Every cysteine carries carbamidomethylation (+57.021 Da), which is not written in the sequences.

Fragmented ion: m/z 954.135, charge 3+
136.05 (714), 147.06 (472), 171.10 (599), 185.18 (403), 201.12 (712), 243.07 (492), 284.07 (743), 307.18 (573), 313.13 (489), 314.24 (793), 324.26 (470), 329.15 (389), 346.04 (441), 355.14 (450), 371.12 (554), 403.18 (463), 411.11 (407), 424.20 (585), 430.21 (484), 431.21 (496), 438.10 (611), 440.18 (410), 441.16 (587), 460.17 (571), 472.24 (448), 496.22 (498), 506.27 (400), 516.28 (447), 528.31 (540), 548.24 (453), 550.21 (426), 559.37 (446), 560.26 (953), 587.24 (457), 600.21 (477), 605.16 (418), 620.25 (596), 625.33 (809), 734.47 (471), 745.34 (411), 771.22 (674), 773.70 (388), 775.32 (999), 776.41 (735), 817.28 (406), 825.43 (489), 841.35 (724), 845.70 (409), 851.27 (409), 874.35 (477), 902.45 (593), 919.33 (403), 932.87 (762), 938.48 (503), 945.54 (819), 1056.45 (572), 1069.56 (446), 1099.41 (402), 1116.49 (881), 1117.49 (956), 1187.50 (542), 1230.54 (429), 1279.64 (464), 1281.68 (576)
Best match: TSLEAGVNFFDTAEVYGNGLSEELLGK [90%]
Calculated mass: 2859.3814 Da; Explained intensity: 18%; Backbone bonds with an ion: 9 of 26; Source protein: Aldo/keto reductase (Tery_0458, Q119A8); Organism: Trichodesmium erythraeum; Measured neutral mass: 2859.383 Da
Peaks accounted for:
ion	m/z
imm. Y	136.05
y1+	147.06
y4+	430.21
b4+	431.21
y5+	559.37
y7+	775.32
b9+	919.33
y9+	945.54
y11+	1116.49
y12+	1279.64

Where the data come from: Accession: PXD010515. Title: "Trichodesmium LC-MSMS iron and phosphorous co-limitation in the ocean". Species of origin: Trichodesmium erythraeum IMS101. Sample details: strain: IMS101. Enzyme used for proteolysis: trypsin. Data were collected on Orbitrap Fusion. Low-resolution MS/MS; allow 0.5 m/z on fragment masses.